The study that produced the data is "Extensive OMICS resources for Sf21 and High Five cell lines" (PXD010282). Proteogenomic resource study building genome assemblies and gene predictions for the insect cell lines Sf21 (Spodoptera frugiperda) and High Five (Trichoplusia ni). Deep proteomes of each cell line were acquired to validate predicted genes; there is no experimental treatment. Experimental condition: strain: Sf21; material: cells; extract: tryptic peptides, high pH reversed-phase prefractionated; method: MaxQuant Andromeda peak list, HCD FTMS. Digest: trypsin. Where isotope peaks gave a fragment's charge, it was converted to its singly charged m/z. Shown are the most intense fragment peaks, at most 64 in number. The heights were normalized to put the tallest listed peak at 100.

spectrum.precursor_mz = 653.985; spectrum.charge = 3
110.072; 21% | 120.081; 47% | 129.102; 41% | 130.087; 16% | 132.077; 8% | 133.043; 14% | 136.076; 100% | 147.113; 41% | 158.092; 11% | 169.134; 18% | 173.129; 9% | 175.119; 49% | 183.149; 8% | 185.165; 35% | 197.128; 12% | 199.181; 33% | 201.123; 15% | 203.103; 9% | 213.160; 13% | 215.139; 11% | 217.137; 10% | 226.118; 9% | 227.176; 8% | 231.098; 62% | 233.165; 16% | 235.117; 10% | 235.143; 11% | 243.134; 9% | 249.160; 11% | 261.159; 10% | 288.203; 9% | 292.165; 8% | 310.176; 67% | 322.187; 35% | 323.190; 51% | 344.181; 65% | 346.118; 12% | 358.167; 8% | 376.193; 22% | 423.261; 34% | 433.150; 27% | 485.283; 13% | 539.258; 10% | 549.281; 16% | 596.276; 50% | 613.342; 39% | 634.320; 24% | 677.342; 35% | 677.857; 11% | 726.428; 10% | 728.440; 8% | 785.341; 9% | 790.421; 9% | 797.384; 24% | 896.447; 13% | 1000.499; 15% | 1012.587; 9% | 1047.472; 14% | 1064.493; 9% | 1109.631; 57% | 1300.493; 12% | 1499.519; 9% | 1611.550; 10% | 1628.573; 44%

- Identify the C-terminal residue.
  R (arginine).

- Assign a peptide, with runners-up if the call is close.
  KNDLYYVNC[Carbamidomethyl]IQNM[Oxidation]LR
Estimated probability: 99%

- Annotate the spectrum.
  136.076 -> imm. Y, 175.119 -> y1, 613.342 -> y5-CH4SO, 677.342 -> y5, 797.384 -> b6, 634.320 -> b5, 549.281 -> y4, 1000.499 -> y8-CH4SO, 1047.472 -> y8-NH3, 133.043 -> imm. C(cam), 485.283 -> y4-CH4SO, 896.447 -> b7, 158.092 -> y1-NH3, 726.428 -> y6-CH4SO, 1064.493 -> y8, 790.421 -> y6, 226.118 -> b2-NH3, 288.203 -> y2, 358.167 -> b3

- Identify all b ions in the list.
  b3, b5, b6 and b7.

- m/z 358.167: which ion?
  m/z 358.167 = b3; the first 3 residues (KND), charge 1+.